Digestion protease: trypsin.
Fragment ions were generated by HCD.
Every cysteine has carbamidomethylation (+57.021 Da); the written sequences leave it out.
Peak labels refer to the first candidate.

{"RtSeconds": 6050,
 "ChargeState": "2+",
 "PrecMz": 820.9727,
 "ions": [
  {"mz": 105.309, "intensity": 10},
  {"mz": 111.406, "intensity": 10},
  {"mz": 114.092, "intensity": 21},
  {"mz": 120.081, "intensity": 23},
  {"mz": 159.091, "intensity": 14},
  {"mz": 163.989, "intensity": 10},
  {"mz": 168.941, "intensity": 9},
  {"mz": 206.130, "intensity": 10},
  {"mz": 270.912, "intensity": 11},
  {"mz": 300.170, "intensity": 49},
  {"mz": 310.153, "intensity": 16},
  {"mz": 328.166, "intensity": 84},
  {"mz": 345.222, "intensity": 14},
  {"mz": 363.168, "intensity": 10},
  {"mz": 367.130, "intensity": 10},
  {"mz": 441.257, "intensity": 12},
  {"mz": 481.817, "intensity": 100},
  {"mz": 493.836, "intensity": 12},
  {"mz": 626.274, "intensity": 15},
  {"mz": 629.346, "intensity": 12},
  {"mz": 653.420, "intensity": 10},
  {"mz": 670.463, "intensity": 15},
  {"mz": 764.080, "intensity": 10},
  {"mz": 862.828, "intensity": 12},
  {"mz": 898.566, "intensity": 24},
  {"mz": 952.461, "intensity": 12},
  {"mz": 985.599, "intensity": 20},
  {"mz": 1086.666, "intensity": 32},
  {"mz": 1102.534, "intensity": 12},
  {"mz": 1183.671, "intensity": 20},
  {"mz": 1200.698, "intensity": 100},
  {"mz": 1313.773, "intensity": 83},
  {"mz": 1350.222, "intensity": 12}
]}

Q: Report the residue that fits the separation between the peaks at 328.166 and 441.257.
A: For a gap of 113.091, the match is leucine or isoleucine (L/I), with residue mass 113.084.

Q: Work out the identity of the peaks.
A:
y3	345.222
y6	670.463
y8	898.566
y9	985.599
y10	1086.666
y11	1200.698
y12	1313.773
b2	328.166
b3	441.257
y11-NH3	1183.671
b2-H2O	310.153
a1	114.092
a2	300.170
imm(W)	159.091

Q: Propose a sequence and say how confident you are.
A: [Acetyl]-VWINTSDIILVGLR - 0.99

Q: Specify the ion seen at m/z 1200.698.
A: What appears at m/z 1200.698 is y11, namely the last 11 residues (NTSDIILVGLR), charge 1+.